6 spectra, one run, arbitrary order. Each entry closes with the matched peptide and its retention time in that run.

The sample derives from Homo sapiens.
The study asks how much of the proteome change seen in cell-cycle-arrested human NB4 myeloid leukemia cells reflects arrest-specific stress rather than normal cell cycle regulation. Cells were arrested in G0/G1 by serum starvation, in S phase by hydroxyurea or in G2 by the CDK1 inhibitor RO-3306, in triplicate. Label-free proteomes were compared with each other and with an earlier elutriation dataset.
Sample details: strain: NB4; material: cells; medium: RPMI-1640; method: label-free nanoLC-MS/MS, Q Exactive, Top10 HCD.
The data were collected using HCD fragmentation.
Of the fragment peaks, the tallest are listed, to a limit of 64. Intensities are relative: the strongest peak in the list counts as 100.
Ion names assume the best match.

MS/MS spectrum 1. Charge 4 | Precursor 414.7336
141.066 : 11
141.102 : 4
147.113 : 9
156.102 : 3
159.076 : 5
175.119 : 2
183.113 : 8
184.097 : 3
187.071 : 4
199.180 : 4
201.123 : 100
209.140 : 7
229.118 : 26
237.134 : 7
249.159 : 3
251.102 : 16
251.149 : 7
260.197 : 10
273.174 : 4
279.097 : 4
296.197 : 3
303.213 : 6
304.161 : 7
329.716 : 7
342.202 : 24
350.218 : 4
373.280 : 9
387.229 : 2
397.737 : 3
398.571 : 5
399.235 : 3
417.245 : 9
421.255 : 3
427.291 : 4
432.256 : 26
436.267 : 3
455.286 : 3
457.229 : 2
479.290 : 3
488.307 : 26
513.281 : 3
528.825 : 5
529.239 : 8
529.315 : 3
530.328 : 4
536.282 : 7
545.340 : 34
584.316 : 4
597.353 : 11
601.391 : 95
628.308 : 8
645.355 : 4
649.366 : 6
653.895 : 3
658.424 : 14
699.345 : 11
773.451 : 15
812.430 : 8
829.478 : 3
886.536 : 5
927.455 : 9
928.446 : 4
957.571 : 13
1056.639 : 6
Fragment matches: 147.113 y1 +K, 303.213 y2 +R, 432.256 y3 +E, 545.340 y4 +L, 273.174 y4 2+, 658.424 y5 +L, 329.716 y5 2+, 773.451 y6 +D, 387.229 y6 2+, 886.536 y7 +L, 957.571 y8 +A, 479.290 y8 2+, 1056.639 y9 +V, 528.825 y9 2+, 597.353 y10 2+ +H, 398.571 y10 3+, 653.895 y11 2+ +L, 436.267 y11 3+, 187.071 b2 +AD, 699.345 b6, 159.076 a2, 342.202 internal-LDL, 350.218 internal-LHV, 399.235 internal-LER, 421.255 internal-LHVA, 455.286 internal-LDLL, 513.281 internal-YLHV, 529.239 internal-DYLH
Peptide candidates:
* ADYLHVALDLLERK: high
Eluted at 91.3 min

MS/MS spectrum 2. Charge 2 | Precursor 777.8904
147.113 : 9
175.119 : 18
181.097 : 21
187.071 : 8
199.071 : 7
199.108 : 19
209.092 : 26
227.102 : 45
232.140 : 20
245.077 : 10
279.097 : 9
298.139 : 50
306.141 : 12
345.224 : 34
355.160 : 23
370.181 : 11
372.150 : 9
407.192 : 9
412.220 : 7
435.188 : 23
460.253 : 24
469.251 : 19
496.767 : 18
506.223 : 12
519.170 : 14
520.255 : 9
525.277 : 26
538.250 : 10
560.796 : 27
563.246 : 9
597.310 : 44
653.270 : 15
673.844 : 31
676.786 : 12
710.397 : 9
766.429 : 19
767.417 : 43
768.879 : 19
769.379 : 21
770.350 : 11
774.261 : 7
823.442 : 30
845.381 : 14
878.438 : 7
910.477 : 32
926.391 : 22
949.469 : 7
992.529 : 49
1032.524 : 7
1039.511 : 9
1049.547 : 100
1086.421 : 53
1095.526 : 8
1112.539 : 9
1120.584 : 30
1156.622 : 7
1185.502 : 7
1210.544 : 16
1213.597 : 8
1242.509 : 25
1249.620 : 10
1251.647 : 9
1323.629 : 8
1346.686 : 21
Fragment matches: 175.119 y1 +R, 232.140 y2 +G, 345.224 y3 +L, 460.253 y4 +D, 597.310 y5 +H, 710.397 y6 +L, 767.417 y7 +G, 992.529 y9 +PQ, 496.767 y9 2+, 1049.547 y10 +G, 525.277 y10 2+, 1120.584 y11 +A, 560.796 y11 2+, 1249.620 y12 +E, 1346.686 y13 +P, 673.844 y13 2+, 209.092 b2 +[-17.0265]-QP, 306.141 b3 +P, 435.188 b4 +E, 506.223 b5 +A, 563.246 b6 +G, 845.381 b9 +PQG, 1095.526 b11 +LH, 1210.544 b12 +D, 1323.629 b13 +L, 878.438 y8-NH3, 1032.524 y10-NH3, 770.350 b8-H2O, 181.097 a2, 407.192 a4, 768.879 prec-H2O 2+, 769.379 prec-NH3 2+, 199.108 internal-PE-CO, 227.102 internal-PE, 298.139 internal-PEA, 355.160 internal-PEAG
Peptide candidates:
* [-17.0265]-QPPEAGPQGLHDLGR: high
Eluted at 61.1 min

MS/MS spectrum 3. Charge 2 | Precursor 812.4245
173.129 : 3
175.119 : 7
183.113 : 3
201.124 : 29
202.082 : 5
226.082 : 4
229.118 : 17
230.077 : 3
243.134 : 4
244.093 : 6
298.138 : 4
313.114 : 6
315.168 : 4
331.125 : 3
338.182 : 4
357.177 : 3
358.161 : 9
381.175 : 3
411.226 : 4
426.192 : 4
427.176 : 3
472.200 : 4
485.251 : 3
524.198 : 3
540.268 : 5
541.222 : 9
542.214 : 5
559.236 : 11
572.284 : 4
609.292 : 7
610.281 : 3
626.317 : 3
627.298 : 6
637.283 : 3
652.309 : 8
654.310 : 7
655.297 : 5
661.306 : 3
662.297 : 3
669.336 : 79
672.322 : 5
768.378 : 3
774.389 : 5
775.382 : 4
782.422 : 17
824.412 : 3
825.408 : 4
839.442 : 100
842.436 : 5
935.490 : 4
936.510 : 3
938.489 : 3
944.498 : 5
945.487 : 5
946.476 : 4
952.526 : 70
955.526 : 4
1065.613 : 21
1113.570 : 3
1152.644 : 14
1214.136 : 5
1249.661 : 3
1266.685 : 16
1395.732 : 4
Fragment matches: 175.119 y1 +R, 338.182 y2 +Y, 485.251 y3 +F, 572.284 y4 +S, 669.336 y5 +P, 782.422 y6 +L, 839.442 y7 +G, 952.526 y8 +L, 1065.613 y9 +L, 1152.644 y10 +S, 1266.685 y11 +N, 1395.732 y12 +E, 229.118 b2 +DL, 358.161 b3 +E, 472.200 b4 +N, 559.236 b5 +S, 672.322 b6 +L, 652.309 y5-NH3, 1249.661 y11-NH3, 541.222 b5-H2O, 542.214 b5-NH3, 654.310 b6-H2O, 655.297 b6-NH3, 768.378 b7-NH3, 824.412 b8-H2O, 938.489 b9-NH3, 201.124 a2, 202.082 internal-NS, 226.082 internal-EN-H2O, 243.134 internal-LE, 244.093 internal-EN, 313.114 internal-ENS-H2O, 315.168 internal-NSL, 331.125 internal-ENS, 357.177 internal-LEN
Peptide candidates:
* DLENSLLGLPSFYR: high
Eluted at 103.8 min

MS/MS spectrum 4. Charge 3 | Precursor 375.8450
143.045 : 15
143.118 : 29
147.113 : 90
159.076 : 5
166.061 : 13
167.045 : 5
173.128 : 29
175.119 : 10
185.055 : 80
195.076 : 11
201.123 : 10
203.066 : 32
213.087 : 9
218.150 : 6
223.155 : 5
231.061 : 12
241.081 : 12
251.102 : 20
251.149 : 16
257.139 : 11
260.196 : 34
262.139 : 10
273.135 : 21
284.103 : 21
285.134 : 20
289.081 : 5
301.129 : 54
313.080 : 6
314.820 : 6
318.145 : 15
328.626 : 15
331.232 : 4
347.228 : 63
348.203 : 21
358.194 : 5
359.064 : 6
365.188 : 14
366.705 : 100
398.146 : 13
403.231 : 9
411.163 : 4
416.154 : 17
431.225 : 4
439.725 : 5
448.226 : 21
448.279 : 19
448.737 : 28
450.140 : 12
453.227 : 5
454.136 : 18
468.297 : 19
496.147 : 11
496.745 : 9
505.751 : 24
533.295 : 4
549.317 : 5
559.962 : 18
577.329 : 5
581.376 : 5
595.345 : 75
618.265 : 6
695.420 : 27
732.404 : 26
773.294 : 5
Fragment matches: 147.113 y1 +K, 260.196 y2 +I, 347.228 y3 +S, 448.279 y4 +T, 595.345 y5 +F, 732.404 y6 +H, 366.705 y6 2+, 505.751 y8 2+ +DY, 231.061 b2 +DD, 577.329 y5-H2O, 358.194 y6-NH3 2+, 439.725 y7-NH3 2+, 496.745 y8-H2O 2+, 203.066 a2, 173.128 internal-SI-CO, 201.123 internal-SI, 257.139 internal-HF-CO, 273.135 internal-YH-CO, 285.134 internal-HF, 301.129 internal-YH, 416.154 internal-DYH
Peptide candidates:
* DDYHFTSIK: high
Eluted at 49.7 min

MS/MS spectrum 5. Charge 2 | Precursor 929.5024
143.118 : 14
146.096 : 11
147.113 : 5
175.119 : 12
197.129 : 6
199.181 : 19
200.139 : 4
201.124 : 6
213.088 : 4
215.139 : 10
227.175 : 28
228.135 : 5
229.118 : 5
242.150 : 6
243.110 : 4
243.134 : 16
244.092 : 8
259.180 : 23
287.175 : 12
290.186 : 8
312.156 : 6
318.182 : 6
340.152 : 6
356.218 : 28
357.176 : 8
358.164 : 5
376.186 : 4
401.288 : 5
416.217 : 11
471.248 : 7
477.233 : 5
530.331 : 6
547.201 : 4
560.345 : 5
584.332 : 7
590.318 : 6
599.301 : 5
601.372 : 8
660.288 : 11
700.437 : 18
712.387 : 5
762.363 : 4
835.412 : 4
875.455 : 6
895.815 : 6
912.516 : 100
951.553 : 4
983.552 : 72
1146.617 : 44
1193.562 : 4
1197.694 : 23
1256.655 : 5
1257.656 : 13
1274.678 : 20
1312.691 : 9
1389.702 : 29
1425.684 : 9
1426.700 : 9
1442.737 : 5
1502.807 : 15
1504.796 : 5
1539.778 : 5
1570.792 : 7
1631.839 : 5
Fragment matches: 175.119 y1 +R, 401.288 y3 +LI, 530.331 y4 +E, 601.372 y5 +A, 700.437 y6 +V, 912.516 y8 +PD, 983.552 y9 +A, 1146.617 y10 +Y, 1274.678 y11 +Q, 1389.702 y12 +D, 1502.807 y13 +L, 1631.839 y14 +E, 227.175 b2 +LL, 356.218 b3 +E, 584.332 b5 +LD, 712.387 b6 +Q, 875.455 b7 +Y, 1257.656 b11, 1570.792 b14 +AEL, 1256.655 y11-H2O, 199.181 a2, 201.124 internal-LD-CO, 213.088 internal-PD, 215.139 internal-LE-CO, 229.118 internal-LD, 243.134 internal-LE, 244.092 internal-DQ, 312.156 internal-PDV, 340.152 internal-ELD-H2O, 357.176 internal-LDQ, 358.164 internal-ELD, 471.248 internal-LELD
Peptide candidates:
* LLELDQYAPDVAELIR: high
Eluted at 105.2 min

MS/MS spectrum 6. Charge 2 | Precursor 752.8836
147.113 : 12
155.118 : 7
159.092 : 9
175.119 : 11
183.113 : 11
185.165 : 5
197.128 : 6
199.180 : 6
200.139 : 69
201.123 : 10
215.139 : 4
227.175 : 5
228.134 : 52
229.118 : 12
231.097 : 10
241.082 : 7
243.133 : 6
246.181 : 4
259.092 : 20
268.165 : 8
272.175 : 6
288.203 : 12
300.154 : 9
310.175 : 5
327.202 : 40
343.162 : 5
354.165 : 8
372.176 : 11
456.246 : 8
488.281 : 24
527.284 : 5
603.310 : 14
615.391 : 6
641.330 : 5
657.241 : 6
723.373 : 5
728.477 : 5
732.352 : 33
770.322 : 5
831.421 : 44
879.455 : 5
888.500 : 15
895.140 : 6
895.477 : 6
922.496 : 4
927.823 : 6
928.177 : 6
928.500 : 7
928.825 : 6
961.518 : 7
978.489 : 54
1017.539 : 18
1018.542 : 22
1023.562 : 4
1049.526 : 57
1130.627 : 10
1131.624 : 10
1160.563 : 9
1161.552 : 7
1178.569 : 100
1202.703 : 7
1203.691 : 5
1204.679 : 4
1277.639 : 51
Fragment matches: 175.119 y1 +R, 288.203 y2 +L, 488.281 y4 +AE, 603.310 y5 +D, 732.352 y6 +E, 831.421 y7 +V, 978.489 y8 +F, 1049.526 y9 +A, 1178.569 y10 +E, 1277.639 y11 +V, 228.134 b2 +NL, 327.202 b3 +V, 456.246 b4 +E, 527.284 b5 +A, 1160.563 y10-H2O, 1161.552 y10-NH3, 310.175 b3-NH3, 200.139 a2, 201.123 internal-VE-CO, 215.139 internal-EL-CO, 229.118 internal-VE, 243.133 internal-EL, 300.154 internal-VEA
Peptide candidates:
* NLVEAFVEDAELR: high
Likely also present: EELLEC[+57.0215]IQQLVK [z=2] - 147.113 y1, 246.181 y2, 259.092 b2, 372.176 b3, 888.500 y7, 1017.539 y8, 1130.627 y9
Eluted at 99.6 min